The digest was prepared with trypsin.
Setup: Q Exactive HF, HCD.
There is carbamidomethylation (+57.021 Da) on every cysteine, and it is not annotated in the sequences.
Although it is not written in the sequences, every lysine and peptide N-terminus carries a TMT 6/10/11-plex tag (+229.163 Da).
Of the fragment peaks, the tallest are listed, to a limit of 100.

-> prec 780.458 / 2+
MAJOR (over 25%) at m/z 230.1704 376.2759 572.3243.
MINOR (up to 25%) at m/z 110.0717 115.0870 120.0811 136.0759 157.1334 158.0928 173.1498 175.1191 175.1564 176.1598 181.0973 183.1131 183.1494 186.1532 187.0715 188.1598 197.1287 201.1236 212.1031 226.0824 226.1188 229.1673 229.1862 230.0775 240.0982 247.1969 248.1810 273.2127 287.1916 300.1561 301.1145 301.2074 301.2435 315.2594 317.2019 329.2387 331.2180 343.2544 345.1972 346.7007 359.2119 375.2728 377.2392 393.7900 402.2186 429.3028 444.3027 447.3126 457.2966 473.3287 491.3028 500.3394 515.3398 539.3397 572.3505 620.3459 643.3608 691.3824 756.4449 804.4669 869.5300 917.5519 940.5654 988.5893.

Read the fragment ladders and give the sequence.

The precursor's neutral mass is 1558.901 Da, given m/z 780.458 and charge 2+.

Stepping through the y ions from the C-terminus, beginning from water plus a proton (19.018):
y1 376.2759: +357.2581 = K(+229.16)
y2 491.3028: +115.0269 = D
y3 620.3459: +129.0431 = E
y4 691.3824: +71.0365 = A
y5 804.4669: +113.0845 = L/I
y6 917.5519: +113.0850 = L/I
y7 988.5893: +71.0374 = A
From the last y ion to the intact peptide (MH+): 571.32 = a gap, left open

b series, N-terminal residue first, counted from a proton (1.007):
b1 343.2544: +342.2471 = L/I with the terminal +229.16
b2 457.2966: +114.0422 = N
b3 572.3243: +115.0277 = D
b4 643.3608: +71.0365 = A
b5 756.4449: +113.0841 = L/I
b6 869.5300: +113.0851 = L/I
b7 940.5654: +71.0354 = A
Taking water and the last b ion from MH+ leaves 601.33 = a gap, left open

The spectrum matches LNDAILAEDK, whose calculated mass is 1558.897 Da. The steps do not tell L from I, so the letters chosen there are not shown by the ladders.

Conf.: very strong
Fragment annotation:
m/z 376.2759: y1 +K
m/z 491.3028: y2 +D
m/z 620.3459: y3 +E
m/z 691.3824: y4 +A
m/z 804.4669: y5 +L
m/z 917.5519: y6 +I
m/z 988.5893: y7 +A
m/z 343.2544: b1 +L
m/z 457.2966: b2 +N
m/z 572.3243: b3 +D
m/z 643.3608: b4 +A
m/z 756.4449: b5 +I
m/z 869.5300: b6 +L
m/z 940.5654: b7 +A
m/z 315.2594: a1
m/z 429.3028: a2
m/z 300.1561: internal DAI
m/z 301.1145: internal NDA
m/z 230.1704: whole tag